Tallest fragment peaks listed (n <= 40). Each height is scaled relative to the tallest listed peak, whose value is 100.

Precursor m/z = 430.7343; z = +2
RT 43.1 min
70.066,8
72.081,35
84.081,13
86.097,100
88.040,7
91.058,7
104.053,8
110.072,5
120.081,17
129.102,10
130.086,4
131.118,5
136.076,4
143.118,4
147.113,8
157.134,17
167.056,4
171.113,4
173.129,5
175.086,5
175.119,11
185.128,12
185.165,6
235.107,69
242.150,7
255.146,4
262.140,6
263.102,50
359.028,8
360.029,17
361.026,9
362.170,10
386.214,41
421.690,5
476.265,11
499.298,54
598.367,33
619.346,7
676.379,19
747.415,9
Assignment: DFVLGGPR, very high, 99%
Modified residues: none; Monoisotopic mass: 859.4552 Da; Precursor error: -1.3 ppm; Share of listed intensity explained: 68%; Cleavages seen: 4 of 7; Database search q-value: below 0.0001; Protein match: Alpha/beta-hydrolase family protein (Pden_0644, A1AZR2); Observed mass: 859.454 Da; Residues whose order the peaks leave open: D1-F2, G5-P7
Annotated peaks: 70.07 imm. P; 72.08 imm. V; 86.10 imm. L/I; 88.04 a1; 120.08 imm. F; 143.12 int. LG-CO; 171.11 int. LG; 175.12 y1; 235.11 a2; 255.15 y2-NH3; 263.10 b2; 362.17 b3; 386.21 y4; 499.30 y5; 598.37 y6

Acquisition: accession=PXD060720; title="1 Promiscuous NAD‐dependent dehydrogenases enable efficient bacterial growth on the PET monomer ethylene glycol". The origin of the sample is Paracoccus denitrificans SD1. Sample conditions: material: cells. Proteins were subjected to digestion with trypsin. The instrument in this experiment was Orbitrap Exploris 480; ions were fragmented by HCD.